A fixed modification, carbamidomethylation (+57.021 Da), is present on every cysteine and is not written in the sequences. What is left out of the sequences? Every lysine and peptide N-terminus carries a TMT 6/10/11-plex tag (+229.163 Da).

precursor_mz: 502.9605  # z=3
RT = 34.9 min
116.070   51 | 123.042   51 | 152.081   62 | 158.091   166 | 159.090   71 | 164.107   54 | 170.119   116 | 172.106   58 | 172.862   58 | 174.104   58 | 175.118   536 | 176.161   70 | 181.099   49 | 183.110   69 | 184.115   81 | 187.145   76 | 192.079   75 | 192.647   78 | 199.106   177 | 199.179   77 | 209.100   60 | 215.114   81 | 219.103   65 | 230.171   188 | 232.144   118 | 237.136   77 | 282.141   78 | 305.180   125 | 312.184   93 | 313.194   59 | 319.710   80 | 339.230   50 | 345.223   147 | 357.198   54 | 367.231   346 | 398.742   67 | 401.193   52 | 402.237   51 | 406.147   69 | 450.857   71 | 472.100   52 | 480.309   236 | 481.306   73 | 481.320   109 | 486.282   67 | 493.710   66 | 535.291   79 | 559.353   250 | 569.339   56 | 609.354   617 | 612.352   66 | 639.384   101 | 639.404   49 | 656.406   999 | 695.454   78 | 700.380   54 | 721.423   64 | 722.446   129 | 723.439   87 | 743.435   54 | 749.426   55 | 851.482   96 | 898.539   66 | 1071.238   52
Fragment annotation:
175.118: y1
232.144: y2
345.223: y3
559.353: y5
656.406: y6
898.539: y8
367.231: b1
184.115: b1++
480.309: b2
609.354: b3
305.180: b3++
722.446: b4
851.482: b5
158.091: y1-NH3
215.114: y2-NH3
639.384: y6-NH3
339.230: a1
181.099: internal PT-H2O
199.106: internal PT
230.171: cleaved tag
Shortlist:
1. HLELEPTIIGR	90%
Modified residues: only the fixed ones
Chemical formula: C65[13C]4H116N17[15N]O19
Calculated monoisotopic mass: 1505.8769 Da
Intensity explained: 61%
Protein: Phosphomethylpyrimidine synthase, chloroplastic (HaLaN_16589, A0A699ZM80)
Residues: 143-153
Neutral mass: 1505.860 Da
Order not shown by the fragments: T7-I8

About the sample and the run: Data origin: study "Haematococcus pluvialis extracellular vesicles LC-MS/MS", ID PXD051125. Experimental condition: organism: Haematococcus pluvialis; material: extracellular vesicles from culture medium; treatment: high light (350 µmol/m2/s) and sodium acetate (45 mM) stress; extract: exosome protein extraction kit, tryptic peptides; method: TMT labelling, HPLC fractionation, LC-MS/MS. enzyme=trypsin.